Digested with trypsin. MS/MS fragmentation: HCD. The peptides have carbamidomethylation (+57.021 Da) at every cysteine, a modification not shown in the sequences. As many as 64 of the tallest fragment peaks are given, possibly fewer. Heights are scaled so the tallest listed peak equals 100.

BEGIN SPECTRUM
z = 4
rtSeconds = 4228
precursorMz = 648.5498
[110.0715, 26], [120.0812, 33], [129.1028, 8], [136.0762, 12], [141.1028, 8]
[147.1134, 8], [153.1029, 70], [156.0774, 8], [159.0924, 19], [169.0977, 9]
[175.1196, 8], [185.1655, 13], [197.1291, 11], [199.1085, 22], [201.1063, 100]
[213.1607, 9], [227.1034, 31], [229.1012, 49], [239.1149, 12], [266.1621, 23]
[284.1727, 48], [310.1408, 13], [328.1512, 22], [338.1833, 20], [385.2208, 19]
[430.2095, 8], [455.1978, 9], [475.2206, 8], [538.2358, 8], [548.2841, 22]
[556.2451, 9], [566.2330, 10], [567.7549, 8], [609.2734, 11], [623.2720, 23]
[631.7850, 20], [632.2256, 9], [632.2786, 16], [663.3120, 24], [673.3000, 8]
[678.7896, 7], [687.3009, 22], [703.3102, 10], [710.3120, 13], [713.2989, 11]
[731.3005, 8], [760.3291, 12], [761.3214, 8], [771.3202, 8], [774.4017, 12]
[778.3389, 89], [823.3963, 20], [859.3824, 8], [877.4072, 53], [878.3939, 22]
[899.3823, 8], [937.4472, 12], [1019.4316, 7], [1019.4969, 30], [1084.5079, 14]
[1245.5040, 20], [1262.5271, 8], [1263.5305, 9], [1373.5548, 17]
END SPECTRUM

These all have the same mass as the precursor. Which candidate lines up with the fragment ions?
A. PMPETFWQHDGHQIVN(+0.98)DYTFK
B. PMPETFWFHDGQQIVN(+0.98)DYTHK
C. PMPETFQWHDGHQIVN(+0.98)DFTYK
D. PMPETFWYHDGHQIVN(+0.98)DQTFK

(B)

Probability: 99%
Assigned peaks:
m/z 147.11: y1
m/z 284.17: y2
m/z 385.22: y3
m/z 548.28: y4
m/z 663.31: y5
m/z 778.34: y6
m/z 877.41: y7
m/z 229.10: b2
m/z 455.20: b4
m/z 556.25: b5
m/z 703.31: b6
m/z 129.10: y1-H2O
m/z 266.16: y2-H2O
m/z 760.33: y6-H2O
m/z 538.24: b5-H2O
m/z 201.11: a2
m/z 185.17: internal IV-CO
m/z 199.11: internal PE-CO
m/z 213.16: internal IV
m/z 227.10: internal PE
m/z 239.11: internal TH
m/z 310.14: internal PET-H2O
m/z 328.15: internal PET
m/z 475.22: internal PETF
m/z 110.07: immonium H
m/z 120.08: immonium F
m/z 136.08: immonium Y
m/z 159.09: immonium W